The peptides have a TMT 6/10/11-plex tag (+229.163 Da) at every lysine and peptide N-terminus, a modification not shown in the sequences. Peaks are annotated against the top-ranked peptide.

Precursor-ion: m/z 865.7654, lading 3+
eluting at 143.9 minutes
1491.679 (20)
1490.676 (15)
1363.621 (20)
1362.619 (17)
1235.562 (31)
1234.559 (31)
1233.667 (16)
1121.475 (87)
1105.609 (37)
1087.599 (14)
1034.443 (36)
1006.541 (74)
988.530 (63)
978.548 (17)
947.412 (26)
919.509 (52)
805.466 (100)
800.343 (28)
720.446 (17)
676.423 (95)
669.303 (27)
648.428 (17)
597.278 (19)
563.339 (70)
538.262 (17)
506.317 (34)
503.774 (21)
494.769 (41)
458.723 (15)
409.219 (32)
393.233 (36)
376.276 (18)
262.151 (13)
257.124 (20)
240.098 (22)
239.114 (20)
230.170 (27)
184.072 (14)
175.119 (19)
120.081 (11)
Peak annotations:
y1: 175.119
y2: 262.151
y3: 409.219
y4: 538.262
y5: 669.303
y6: 800.343
y7: 947.412
y8: 1034.443
y9: 1121.475
y10: 1234.559
y11: 1362.619
y12: 1490.676
b1: 393.233
b2: 506.317
b3: 563.339
b4: 676.423
b5: 805.466
b6: 919.509
b7: 1006.541
b8: 1105.609
b9: 1233.667
b7-H2O: 988.530
b8-H2O: 1087.599
a4: 648.428
a7: 978.548
internal QQ: 257.124
immonium F: 120.081
tag ion: 230.170
y10 13C: 1235.562
y11 13C: 1363.621
y12 13C: 1491.679
Ranking:
1. YIGLENSVQQLSSFMMEFSR (confidence 0.99)
Modified residues: only the fixed ones
Molecular formula: C112[13C]4H180N27[15N]O35S2
Share of listed intensity explained: 86%
Bond coverage: 19 of 19
Protein match: Glycogen [starch] synthase (Glys, Q9VFC8)
Order not shown by the fragments: none

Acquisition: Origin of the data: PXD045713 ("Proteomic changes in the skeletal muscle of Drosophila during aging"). Taxonomy: Drosophila melanogaster. Conditions of this sample: run type: fraction series; strain: w1118; material: thorax (skeletal muscle), male; mixed conditions: age 1 week and 8 weeks; fraction: 15. Cleaved with trypsin. Precursors were fragmented using HCD; instrument: Orbitrap Fusion.